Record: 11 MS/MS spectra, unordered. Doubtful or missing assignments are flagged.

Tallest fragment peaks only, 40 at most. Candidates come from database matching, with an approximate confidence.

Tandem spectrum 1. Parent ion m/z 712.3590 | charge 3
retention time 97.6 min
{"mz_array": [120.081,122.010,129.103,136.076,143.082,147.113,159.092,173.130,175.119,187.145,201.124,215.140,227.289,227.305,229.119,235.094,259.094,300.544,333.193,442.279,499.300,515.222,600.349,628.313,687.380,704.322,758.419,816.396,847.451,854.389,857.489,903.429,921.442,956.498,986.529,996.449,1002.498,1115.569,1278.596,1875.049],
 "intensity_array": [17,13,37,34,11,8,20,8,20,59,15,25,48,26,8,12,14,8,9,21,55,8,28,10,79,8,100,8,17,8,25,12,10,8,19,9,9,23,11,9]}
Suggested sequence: TLSSWATSSVEEVASTGPGIR (prob. 99%)
Fragment ions: 159.092 immonium W; 173.130 int. LS-28; 175.119 y1; 187.145 a2; 201.124 int. LS; 215.140 b2; 229.119 int. VE; 259.094 int. EE; 442.279 y4; 499.300 y5; 600.349 y6; 628.313 b6-18; 687.380 y7; 758.419 y8; 816.396 b8-18; 857.489 y9; 903.429 b9-18; 921.442 b9; 986.529 y10; 1002.498 b10-18; 1115.569 y11; 1278.596 b12

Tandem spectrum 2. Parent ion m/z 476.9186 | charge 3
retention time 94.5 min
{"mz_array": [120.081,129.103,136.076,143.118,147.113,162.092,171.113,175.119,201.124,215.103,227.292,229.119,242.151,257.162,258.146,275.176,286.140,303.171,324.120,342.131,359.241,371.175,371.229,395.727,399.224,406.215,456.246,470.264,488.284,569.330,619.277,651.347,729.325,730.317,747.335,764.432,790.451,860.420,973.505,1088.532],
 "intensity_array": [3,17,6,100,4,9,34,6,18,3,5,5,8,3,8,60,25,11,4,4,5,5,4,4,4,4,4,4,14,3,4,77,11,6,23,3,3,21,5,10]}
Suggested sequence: GLAVDIIE[Dehydrated]TEMQK (prob. 50%) or GLAVDIIET[Dehydrated]EMQK (prob. 25%) or GLAVDIIETE[Dehydrated]MQK (prob. 15%)
Too few site-determining ions to place the modification firmly.
Fragment ions under the best match: 129.103 y1-18; 143.118 a2; 147.113 y1; 171.113 b2; 201.124 int. DI-28; 215.103 int. VD; 229.119 int. DI; 242.151 b3; 257.162 y2-18; 258.146 y2-17; 286.140 int. AVD; 324.120 int. E[Dehydrated]TE-18; 342.131 int. E[Dehydrated]TE; 399.224 int. LAVD; 406.215 y3; 456.246 b5; 569.330 b6; 619.277 y5-17; 729.325 y6-18; 747.335 y6; 860.420 y7; 973.505 y8; 1088.532 y9

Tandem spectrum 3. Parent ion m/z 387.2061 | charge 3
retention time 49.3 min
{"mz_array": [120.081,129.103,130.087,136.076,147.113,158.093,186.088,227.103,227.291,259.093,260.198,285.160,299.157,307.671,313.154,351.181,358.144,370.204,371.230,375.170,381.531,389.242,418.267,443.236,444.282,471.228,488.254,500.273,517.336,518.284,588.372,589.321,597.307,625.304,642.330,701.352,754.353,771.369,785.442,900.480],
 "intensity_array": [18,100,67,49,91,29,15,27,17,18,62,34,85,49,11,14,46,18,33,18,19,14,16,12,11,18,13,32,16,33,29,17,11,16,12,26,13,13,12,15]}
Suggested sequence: KMDLT[Dehydrated]AEELK (prob. 90%)
Fragment ions: 129.103 y1-18; 130.087 y1-17; 147.113 y1; 259.093 int. EE; 260.198 y2; 313.154 b6-17^2+; 358.144 b3-17; 371.230 y3-18; 375.170 b3; 381.531 precursor-17^3+; 389.242 y3; 471.228 b4-17; 488.254 b4; 500.273 y4-18; 518.284 y4; 589.321 y5; 625.304 b6-17; 642.330 b6; 754.353 b7-17; 771.369 b7; 785.442 y7

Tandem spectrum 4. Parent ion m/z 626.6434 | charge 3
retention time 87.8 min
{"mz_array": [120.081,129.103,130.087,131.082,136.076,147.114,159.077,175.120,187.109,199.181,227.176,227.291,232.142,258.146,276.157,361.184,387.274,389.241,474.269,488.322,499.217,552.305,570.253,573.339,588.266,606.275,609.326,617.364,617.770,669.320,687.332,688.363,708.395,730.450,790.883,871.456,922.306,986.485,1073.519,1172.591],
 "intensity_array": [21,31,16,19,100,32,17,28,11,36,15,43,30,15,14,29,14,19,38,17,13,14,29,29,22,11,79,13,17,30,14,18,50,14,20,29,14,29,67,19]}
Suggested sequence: ASTTSSAVVSDYVGYLEK isolated at M+1 (prob. 99%)
Fragment ions: 129.103 y1-18; 130.087 y1-17; 131.082 a2; 136.076 immonium Y; 147.114 y1; 159.077 b2; 187.109 int. VS; 258.146 y2-18; 276.157 y2; 389.241 y3; 552.305 y4; 588.266 b7-18; 606.275 b7; 609.326 y5; 687.332 b8-18; 708.395 y6; 871.456 y7; 986.485 y8; 1073.519 y9; 1172.591 y10

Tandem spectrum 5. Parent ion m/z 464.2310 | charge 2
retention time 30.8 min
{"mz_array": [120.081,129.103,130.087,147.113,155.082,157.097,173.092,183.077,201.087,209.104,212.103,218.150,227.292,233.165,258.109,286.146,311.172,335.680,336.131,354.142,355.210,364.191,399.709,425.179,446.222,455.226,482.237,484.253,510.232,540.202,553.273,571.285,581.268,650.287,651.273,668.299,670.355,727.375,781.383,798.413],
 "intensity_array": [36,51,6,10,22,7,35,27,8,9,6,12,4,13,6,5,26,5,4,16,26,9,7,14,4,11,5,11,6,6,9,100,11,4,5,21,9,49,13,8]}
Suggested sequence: EAGVSEHAK (prob. 99%)
Fragment ions: 129.103 y1-18; 130.087 y1-17; 147.113 y1; 157.097 int. GV; 173.092 a2; 183.077 b2-18; 201.087 b2; 209.104 int. HA; 218.150 y2; 258.109 b3; 286.146 y5^2+; 335.680 y6^2+; 336.131 int. SEH-18; 354.142 int. SEH; 355.210 y3; 364.191 y7^2+; 399.709 y8^2+; 425.179 int. SEHA; 455.226 precursor-18^2+; 484.253 y4; 553.273 y5-18; 571.285 y5; 670.355 y6; 727.375 y7; 781.383 y8-17; 798.413 y8

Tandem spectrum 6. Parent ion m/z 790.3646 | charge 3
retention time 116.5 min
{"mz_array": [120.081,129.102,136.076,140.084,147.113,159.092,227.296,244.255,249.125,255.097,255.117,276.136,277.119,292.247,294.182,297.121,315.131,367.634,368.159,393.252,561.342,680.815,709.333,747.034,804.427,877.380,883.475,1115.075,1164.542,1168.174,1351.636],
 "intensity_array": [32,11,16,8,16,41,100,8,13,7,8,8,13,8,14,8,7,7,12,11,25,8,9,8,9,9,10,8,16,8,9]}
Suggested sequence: EFVSN[Deamidated]GVDGIWNDMNEPAVFK (prob. 90%)
Fragment ions: 120.081 immonium F; 129.102 y1-18; 147.113 y1; 159.092 immonium W; 249.125 a2; 277.119 b2; 294.182 y2; 393.252 y3; 561.342 y5; 804.427 y7; 1164.542 y10

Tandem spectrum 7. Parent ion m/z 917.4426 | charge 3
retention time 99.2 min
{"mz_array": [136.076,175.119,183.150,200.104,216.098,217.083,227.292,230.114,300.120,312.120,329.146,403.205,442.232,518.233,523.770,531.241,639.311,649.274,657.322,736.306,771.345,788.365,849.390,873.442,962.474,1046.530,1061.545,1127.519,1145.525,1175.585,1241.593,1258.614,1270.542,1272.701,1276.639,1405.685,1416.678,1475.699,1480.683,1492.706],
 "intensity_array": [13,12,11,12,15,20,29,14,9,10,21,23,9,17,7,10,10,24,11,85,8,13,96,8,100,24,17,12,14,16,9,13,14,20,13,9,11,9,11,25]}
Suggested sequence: QAELSQMQTQISETNVILSMDNNR (prob. 99%)
Fragment ions: 175.119 y1; 200.104 b2; 216.098 int. SQ; 217.083 int. SE; 230.114 int. QT; 312.120 b3-17; 329.146 b3; 403.205 y3; 442.232 b4; 518.233 y4; 639.311 b6-18; 649.274 y5; 657.322 b6; 736.306 y6; 788.365 b7; 849.390 y7; 962.474 y8; 1061.545 y9; 1127.519 b10-18; 1145.525 b10; 1175.585 y10; 1241.593 b11-17; 1258.614 b11; 1276.639 y11; 1405.685 y12; 1492.706 y13

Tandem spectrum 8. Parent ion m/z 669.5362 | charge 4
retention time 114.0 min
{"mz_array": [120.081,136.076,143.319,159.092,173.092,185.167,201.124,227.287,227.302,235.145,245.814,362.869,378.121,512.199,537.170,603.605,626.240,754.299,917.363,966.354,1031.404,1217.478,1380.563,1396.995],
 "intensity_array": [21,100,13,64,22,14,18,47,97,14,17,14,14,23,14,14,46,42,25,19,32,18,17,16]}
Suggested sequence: C[Methylthio]GMGTASTAASIVVYWNYQNSTC[Methylthio]R (prob. 90%)
Fragment ions: 136.076 immonium Y; 159.092 immonium W; 173.092 int. TA; 201.124 int. SI; 512.199 y4; 626.240 y5; 754.299 y6; 917.363 y7; 966.354 b11-18; 1031.404 y8; 1217.478 y9; 1380.563 y10

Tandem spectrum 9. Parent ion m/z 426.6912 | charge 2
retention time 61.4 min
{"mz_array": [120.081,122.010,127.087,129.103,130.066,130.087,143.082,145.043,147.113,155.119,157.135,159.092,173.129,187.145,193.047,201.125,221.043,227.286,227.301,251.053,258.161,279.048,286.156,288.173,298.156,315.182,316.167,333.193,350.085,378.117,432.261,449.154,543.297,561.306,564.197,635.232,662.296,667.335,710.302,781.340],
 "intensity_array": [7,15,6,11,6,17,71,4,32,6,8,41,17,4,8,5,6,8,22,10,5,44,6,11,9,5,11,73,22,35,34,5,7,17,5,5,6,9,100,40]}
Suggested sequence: AAC[Methylthio]EVWK (prob. 99%)
Fragment ions: 129.103 y1-18; 130.087 y1-17; 143.082 b2; 147.113 y1; 159.092 immonium W; 193.047 int. AC[Methylthio]-28; 221.043 int. AC[Methylthio]; 251.053 int. C[Methylthio]E-28; 258.161 int. VW-28; 279.048 int. C[Methylthio]E; 286.156 int. VW; 315.182 y2-18; 316.167 y2-17; 333.193 y2; 350.085 int. AC[Methylthio]E; 378.117 int. C[Methylthio]EV; 432.261 y3; 449.154 int. AC[Methylthio]EV; 543.297 y4-18; 561.306 y4; 564.197 int. C[Methylthio]EVW; 710.302 y5; 781.340 y6

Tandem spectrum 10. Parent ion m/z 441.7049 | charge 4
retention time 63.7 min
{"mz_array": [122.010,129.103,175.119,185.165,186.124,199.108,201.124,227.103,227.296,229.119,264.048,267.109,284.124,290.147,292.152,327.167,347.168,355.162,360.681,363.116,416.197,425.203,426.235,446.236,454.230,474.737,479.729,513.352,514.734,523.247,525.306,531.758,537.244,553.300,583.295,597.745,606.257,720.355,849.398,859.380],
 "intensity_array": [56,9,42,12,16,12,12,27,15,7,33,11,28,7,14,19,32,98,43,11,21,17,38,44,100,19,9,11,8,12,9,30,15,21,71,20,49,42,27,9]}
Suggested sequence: PEGAVVC[Methylthio]NVEHHVGDR (prob. 99%)
Fragment ions: 175.119 y1; 199.108 a2; 201.124 int. VE-28; 227.103 b2; 229.119 int. VE; 264.048 int. C[Methylthio]N; 267.109 int. EH; 284.124 b3; 290.147 y2; 292.152 y5^2+; 327.167 a4; 347.168 y3; 355.162 b4; 360.681 y6^2+; 363.116 int. VC[Methylthio]N; 416.197 y7-18^2+; 425.203 y7^2+; 426.235 a5; 446.236 y4; 454.230 b5; 474.737 y8^2+; 523.247 y9-17^2+; 525.306 a6; 531.758 y9^2+; 553.300 b6; 583.295 y5; 597.745 y10-17^2+; 606.257 y10^2+; 720.355 y6; 849.398 y7

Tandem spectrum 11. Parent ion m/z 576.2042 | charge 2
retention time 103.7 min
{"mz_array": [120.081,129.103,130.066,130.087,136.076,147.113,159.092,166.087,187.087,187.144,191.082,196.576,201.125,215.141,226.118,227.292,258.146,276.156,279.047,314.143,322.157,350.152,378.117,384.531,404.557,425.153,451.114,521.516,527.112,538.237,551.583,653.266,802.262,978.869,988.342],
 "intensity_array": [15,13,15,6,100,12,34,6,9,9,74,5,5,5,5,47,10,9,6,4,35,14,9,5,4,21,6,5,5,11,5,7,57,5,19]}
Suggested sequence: YWC[Methylthio]EVC[Methylthio]EK (prob. 55%) or YWC[Methylthio]DIC[Methylthio]EK (prob. 35%)
The fragments do not clearly separate these candidates.
Fragment ions under the best match: 129.103 y1-18; 130.087 y1-17; 136.076 immonium Y; 147.113 y1; 159.092 immonium W; 258.146 y2-18; 276.156 y2; 279.047 int. C[Methylthio]E; 322.157 a2; 350.152 b2; 378.117 int. C[Methylthio]EV; 425.153 y3; 527.112 int. C[Methylthio]EVC[Methylthio]; 653.266 y5; 802.262 y6; 988.342 y7

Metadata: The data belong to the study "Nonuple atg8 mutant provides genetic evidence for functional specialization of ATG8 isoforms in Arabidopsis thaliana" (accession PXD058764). The sample was prepared from Arabidopsis thaliana. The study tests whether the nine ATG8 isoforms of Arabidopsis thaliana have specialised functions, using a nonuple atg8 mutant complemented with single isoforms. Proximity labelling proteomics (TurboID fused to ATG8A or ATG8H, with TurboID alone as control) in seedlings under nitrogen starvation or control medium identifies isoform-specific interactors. Recorded for this sample: strain: Col-0; material: seedlings, 7-day-old; extract: streptavidin pull-down of biotinylated proteins, on-bead trypsin digest. The sample was digested using trypsin. Acquisition details: instrument Orbitrap Exploris 480, fragmentation HCD.